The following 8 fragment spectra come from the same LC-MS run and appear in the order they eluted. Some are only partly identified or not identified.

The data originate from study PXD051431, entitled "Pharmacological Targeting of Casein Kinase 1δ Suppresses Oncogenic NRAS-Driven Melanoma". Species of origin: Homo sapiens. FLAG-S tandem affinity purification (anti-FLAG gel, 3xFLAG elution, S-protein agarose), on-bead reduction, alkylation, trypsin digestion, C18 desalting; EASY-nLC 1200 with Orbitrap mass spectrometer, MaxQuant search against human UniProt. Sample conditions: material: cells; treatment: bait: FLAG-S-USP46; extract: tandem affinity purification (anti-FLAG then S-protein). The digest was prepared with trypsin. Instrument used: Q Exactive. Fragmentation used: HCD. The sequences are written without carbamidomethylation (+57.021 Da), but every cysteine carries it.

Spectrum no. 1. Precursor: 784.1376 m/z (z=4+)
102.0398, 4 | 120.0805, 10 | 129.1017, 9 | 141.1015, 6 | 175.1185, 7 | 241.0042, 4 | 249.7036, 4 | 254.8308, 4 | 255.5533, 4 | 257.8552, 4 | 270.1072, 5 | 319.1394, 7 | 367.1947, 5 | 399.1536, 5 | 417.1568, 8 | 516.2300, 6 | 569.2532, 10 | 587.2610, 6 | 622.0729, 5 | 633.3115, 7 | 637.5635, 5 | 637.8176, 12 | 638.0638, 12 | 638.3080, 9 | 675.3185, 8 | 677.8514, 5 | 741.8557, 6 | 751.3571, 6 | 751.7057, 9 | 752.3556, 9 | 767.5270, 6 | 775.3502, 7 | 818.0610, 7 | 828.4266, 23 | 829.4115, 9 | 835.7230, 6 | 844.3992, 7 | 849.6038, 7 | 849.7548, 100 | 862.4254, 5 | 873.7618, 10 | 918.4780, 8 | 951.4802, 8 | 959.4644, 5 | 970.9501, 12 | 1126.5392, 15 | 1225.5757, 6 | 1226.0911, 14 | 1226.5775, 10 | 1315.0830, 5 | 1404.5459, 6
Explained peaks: 849.7548 = y24+++, 1126.5392 = y21++, 970.9501 = y18++, 569.2532 = b6-H2O, 417.1568 = b4, 951.4802 = b19++, 175.1185 = y1, 587.2610 = b6, 751.3571 = y14-NH3++, 516.2300 = b5, 1225.5757 = y23++, 367.1947 = internal APPT, 270.1072 = b3-H2O, 399.1536 = b4-H2O
Putative peptide: GTQ[+0.9840]EVAPPTPLTPTSHTANTSPRPVSGM[+15.9949]ER
How sure: 55%

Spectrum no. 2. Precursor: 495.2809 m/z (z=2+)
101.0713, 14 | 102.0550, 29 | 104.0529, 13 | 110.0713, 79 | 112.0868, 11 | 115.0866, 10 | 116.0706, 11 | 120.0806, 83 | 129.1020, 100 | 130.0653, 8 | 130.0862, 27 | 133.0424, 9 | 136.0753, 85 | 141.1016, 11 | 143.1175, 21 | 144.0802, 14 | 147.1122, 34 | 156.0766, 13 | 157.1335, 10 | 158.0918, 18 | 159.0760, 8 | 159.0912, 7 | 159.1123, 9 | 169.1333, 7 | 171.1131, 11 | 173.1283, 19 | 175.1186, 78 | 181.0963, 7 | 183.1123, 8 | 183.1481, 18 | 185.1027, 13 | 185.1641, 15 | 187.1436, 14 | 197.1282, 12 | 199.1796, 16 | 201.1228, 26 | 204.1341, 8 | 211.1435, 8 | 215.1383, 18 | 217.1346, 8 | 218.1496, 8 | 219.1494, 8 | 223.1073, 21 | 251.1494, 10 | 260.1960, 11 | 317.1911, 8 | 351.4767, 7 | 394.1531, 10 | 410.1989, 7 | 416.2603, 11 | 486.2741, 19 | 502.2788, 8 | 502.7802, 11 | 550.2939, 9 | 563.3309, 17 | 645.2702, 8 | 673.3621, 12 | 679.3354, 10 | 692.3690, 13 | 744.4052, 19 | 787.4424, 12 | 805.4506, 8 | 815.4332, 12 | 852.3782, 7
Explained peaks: 120.0806 = Imm-F, 175.1186 = y1, 102.0550 = Imm-E, 744.4052 = b6, 486.2741 = p-H2O++, 158.0918 = y1-NH3, 563.3309 = y5, 185.1027 = b1, 692.3690 = y6, 673.3621 = b5, 787.4424 = y7-H2O, 815.4332 = b7, 416.2603 = y4, 112.0868 = Imm-R-NH3, 805.4506 = y7, 317.1911 = y3, 410.1989 = b3-NH3
Putative peptide: [+27.9949]-RLEFVAAR
How sure: 80%

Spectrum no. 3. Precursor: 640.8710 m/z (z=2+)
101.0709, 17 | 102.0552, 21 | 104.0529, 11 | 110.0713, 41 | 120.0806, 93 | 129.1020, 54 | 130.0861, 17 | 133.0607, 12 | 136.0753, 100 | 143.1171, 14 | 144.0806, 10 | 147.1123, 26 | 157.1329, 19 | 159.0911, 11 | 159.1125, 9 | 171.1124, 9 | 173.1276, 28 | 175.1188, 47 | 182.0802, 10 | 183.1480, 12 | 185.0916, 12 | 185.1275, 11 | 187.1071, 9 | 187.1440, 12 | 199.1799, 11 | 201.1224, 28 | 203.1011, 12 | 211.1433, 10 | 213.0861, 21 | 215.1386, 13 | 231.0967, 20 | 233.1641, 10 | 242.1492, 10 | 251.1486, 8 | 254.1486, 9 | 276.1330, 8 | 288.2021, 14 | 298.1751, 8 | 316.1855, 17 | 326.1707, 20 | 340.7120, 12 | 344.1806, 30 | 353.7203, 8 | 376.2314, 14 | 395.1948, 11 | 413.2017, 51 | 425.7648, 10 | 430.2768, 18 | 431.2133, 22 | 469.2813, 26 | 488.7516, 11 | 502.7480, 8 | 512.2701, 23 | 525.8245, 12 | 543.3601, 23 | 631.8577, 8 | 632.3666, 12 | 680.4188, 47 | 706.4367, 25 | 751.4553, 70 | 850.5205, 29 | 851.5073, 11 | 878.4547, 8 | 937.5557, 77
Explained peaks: 937.5557 = y9, 751.4553 = y7, 413.2017 = b4-H2O, 680.4188 = y6, 175.1188 = y1, 110.0713 = Imm-H, 344.1806 = b3, 850.5205 = y8, 173.1276 = internal IS-CO, 201.1224 = internal IS, 469.2813 = y9++, 543.3601 = y5, 512.2701 = b5-H2O, 431.2133 = b4, 213.0861 = b2-H2O, 102.0552 = a1, 231.0967 = b2, 326.1707 = b3-H2O, 157.1329 = internal LA-CO, 430.2768 = y4, 316.1855 = a3, 143.1171 = internal VA-CO, 376.2314 = y7++, 215.1386 = internal TI, 187.1440 = internal TI-CO, 203.1011 = a2, 340.7120 = y6++, 525.8245 = y10++, 185.1275 = internal LA, 425.7648 = y8++, 171.1124 = internal VA, 159.1125 = internal SV-CO, 187.1071 = internal SV, 251.1486 = internal HL, 631.8577 = p-H2O++
Putative peptide: [+27.9949]-TTISVAHLLAAR
How sure: 85%
Formula: C56H97N17O17
Matched intensity: 60%
Organism: Homo sapiens

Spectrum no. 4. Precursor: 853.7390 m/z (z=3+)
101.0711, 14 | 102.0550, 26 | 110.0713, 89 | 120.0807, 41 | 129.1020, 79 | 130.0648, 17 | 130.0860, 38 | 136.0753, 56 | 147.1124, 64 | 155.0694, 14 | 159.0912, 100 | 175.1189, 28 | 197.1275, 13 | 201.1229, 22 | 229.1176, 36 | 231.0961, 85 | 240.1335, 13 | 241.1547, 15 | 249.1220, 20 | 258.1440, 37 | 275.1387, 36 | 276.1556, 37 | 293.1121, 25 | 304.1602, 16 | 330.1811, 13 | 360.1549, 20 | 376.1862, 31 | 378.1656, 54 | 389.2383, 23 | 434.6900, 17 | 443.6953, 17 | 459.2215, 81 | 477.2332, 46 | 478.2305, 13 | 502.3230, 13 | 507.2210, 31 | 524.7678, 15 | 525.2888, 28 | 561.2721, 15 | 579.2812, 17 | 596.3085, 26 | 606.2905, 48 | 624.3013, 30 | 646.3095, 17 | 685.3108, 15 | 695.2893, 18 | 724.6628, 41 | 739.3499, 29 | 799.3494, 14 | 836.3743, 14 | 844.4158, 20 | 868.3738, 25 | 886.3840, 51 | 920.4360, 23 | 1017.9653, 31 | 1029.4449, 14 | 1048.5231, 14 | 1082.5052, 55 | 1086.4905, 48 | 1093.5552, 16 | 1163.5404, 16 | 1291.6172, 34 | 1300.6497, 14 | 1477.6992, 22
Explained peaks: 159.0912 = Imm-W, 110.0713 = Imm-H, 129.1020 = y1-H2O, 147.1124 = y1, 1082.5052 = b9, 886.3840 = b7, 1086.4905 = y18++, 120.0807 = Imm-F, 724.6628 = y18+++, 130.0860 = y1-NH3, 276.1556 = y2, 258.1440 = y2-H2O, 275.1387 = b2, 1291.6172 = y11, 1017.9653 = y17++, 739.3499 = y12++, 102.0550 = Imm-E, 868.3738 = b7-H2O, 389.2383 = y3, 920.4360 = y7, 1477.6992 = y12, 646.3095 = y11++, 434.6900 = b7-H2O++, 443.6953 = b7++, 685.3108 = b5, 524.7678 = y8++, 799.3494 = b6, 1029.4449 = b17++, 1048.5231 = y8, 197.1275 = internal PV, 502.3230 = y4
Putative peptide: [+27.9949]-FVIHCNSPVWGADKCEELLEK
How sure: 75%

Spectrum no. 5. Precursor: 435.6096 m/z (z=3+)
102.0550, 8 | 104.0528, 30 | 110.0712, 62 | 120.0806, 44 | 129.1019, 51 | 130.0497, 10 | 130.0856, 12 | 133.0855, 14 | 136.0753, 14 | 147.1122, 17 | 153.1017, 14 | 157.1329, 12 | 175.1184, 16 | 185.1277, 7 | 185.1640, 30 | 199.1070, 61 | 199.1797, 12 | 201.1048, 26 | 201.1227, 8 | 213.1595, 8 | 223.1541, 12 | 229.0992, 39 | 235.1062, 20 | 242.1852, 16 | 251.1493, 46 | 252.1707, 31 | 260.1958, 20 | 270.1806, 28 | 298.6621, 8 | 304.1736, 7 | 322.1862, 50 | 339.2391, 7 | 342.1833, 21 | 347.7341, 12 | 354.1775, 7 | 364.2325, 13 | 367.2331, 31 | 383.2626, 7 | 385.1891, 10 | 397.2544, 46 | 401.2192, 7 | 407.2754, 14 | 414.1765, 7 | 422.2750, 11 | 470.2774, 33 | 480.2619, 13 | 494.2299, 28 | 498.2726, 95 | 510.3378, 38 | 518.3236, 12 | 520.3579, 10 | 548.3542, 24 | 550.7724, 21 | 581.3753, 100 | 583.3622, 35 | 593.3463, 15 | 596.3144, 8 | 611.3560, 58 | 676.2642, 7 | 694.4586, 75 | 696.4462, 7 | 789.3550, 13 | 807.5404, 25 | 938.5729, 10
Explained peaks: 581.3753 = y5, 498.2726 = b4, 694.4586 = y6, 110.0712 = Imm-H, 611.3560 = b5, 129.1019 = a1, 322.1862 = internal ALH, 251.1493 = internal LH, 397.2544 = y3, 229.0992 = internal PM, 510.3378 = y4, 583.3622 = a5, 470.2774 = a4, 367.2331 = b3, 252.1707 = b2-H2O, 104.0528 = Imm-M, 270.1806 = b2, 201.1048 = internal PM-CO, 807.5404 = y7, 342.1833 = internal LPM, 260.1958 = y2, 147.1122 = y1, 242.1852 = a2, 593.3463 = b5-H2O, 480.2619 = b4-H2O, 364.2325 = internal LHL, 130.0856 = y1-NH3, 518.3236 = y9++, 223.1541 = internal LH-CO, 347.7341 = y6++, 157.1329 = internal LA-CO, 185.1277 = internal LA, 339.2391 = a3
Putative peptide: [+27.9949]-KLPMILALHLK
How sure: 85%
Formula: C62H109N15O13S
Matched intensity: 70%

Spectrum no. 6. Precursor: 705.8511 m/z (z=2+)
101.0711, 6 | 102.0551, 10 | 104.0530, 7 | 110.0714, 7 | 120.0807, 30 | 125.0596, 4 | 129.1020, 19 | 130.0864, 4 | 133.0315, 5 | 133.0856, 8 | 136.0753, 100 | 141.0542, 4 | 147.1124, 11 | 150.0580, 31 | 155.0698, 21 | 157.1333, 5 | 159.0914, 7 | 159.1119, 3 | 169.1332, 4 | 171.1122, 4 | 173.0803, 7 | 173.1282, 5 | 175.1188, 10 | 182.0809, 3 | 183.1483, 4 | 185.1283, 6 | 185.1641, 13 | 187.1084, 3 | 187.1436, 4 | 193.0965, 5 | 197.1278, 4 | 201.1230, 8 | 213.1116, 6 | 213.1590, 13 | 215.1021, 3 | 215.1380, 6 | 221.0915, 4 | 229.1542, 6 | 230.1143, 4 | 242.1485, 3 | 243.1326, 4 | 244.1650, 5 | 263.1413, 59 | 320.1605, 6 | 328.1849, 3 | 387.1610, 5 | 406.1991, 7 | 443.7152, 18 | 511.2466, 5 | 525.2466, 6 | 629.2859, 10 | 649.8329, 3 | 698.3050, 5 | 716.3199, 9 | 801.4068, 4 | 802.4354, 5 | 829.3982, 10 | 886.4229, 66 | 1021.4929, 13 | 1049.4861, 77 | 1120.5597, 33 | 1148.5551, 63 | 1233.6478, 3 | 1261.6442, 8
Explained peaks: 136.0753 = Imm-Y, 1049.4861 = b9, 886.4229 = b8, 1148.5551 = b10, 263.1413 = y2, 1120.5597 = a10, 150.0580 = y1, 443.7152 = b8++, 213.1590 = internal VL, 185.1641 = internal VL-CO, 1021.4929 = a9, 829.3982 = b7, 102.0551 = Imm-E, 629.2859 = b5, 716.3199 = b6, 1261.6442 = b11, 201.1230 = internal SL, 104.0530 = Imm-M, 406.1991 = b7-H2O++, 320.1605 = internal GYV, 215.1380 = internal LE-CO, 525.2466 = b9++, 193.0965 = internal GY-CO, 173.1282 = internal SL-CO, 387.1610 = b3, 698.3050 = b6-H2O, 801.4068 = a7, 221.0915 = internal GY, 243.1326 = internal LE, 171.1122 = internal LG, 1233.6478 = a11
Putative peptide: RDDLESLGYVLM
How sure: 99%
Formula: C61H99N15O21S
Matched intensity: 73%
Cleavage: one end was not made by the enzyme

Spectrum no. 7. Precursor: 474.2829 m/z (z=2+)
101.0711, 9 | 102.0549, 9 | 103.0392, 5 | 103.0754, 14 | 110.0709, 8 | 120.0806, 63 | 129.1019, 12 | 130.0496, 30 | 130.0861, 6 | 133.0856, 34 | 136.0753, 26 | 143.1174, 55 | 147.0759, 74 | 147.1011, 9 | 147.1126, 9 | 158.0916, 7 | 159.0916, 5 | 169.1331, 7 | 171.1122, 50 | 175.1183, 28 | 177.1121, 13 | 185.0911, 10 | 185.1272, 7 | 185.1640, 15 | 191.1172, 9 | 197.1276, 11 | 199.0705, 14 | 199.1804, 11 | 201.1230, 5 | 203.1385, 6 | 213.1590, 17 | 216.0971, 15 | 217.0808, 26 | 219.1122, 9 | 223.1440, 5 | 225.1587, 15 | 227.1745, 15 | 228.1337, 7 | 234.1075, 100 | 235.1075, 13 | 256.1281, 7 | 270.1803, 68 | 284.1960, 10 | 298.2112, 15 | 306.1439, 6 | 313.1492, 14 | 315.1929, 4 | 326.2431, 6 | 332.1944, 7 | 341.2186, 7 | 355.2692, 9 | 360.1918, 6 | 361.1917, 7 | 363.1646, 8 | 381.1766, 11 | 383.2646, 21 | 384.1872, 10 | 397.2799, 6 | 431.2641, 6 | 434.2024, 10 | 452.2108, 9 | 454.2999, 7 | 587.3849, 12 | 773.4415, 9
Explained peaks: 234.1075 = y2, 147.0759 = y1, 270.1803 = b3, 120.0806 = Imm-F, 143.1174 = a2, 171.1122 = b2, 130.0496 = y1-NH3, 217.0808 = y2-NH3, 383.2646 = b4, 213.1590 = internal LV, 185.1640 = internal LV-CO, 227.1745 = internal LI, 216.0971 = y2-H2O, 298.2112 = internal LIA, 235.1075 = internal FS, 381.1766 = y3, 199.1804 = internal LI-CO, 434.2024 = y4-H2O, 452.2108 = y4, 219.1122 = internal AF, 355.2692 = a4, 191.1172 = internal AF-CO, 101.0711 = Imm-Q, 363.1646 = y3-H2O, 185.1272 = internal IA, 332.1944 = internal IAF, 306.1439 = internal AFS, 397.2799 = internal VLIA, 326.2431 = internal LVL
Putative peptide: GLVLIAFSQ
How sure: 99%
Formula: C45H74N10O12
Matched intensity: 66%
Organism: Bos taurus
Cleavage: one end was not made by the enzyme

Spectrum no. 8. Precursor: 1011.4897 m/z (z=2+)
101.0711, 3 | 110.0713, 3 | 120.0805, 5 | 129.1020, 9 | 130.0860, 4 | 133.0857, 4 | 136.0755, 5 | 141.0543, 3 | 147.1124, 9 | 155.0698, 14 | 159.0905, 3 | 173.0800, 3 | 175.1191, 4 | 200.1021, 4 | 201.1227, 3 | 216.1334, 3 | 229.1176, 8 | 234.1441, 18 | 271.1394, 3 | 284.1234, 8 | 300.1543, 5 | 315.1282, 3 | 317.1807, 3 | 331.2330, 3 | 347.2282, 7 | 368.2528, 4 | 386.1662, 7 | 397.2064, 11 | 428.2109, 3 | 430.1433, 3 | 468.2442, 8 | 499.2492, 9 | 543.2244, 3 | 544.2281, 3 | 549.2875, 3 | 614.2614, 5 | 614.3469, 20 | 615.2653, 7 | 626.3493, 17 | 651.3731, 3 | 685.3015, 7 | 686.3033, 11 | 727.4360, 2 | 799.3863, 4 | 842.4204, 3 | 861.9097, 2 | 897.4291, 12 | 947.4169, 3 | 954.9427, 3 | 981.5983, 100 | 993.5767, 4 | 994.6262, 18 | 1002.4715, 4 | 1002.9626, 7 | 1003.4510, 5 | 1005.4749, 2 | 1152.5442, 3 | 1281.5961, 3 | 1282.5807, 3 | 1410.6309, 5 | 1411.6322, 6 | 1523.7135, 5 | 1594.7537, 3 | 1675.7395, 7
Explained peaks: 234.1441 = y2, 897.4291 = y16++, 147.1124 = y1, 129.1020 = y1-H2O, 499.2492 = b5, 229.1176 = b2, 347.2282 = y3, 1002.9626 = p-NH3++, 1675.7395 = b15, 386.1662 = internal DAQA, 1411.6322 = y12 isotope, 1410.6309 = y12, 120.0805 = Imm-F, 1523.7135 = y13, 300.1543 = b3, 136.0755 = Imm-Y, 1002.4715 = p-H2O++, 130.0860 = y1-NH3, 1594.7537 = y14, 428.2109 = b4, 201.1227 = a2, 315.1282 = internal DAQ, 1281.5961 = y11, 842.4204 = y8, 216.1334 = y2-H2O, 101.0711 = Imm-Q, 954.9427 = y17++, 271.1394 = internal AQA, 1152.5442 = y10, 861.9097 = y15++, 1005.4749 = y9
Putative peptide: IDAQAIEEFYGLTSDISK plus a sodium ion in place of a proton (+21.982 Da), site not determined
How sure: 90%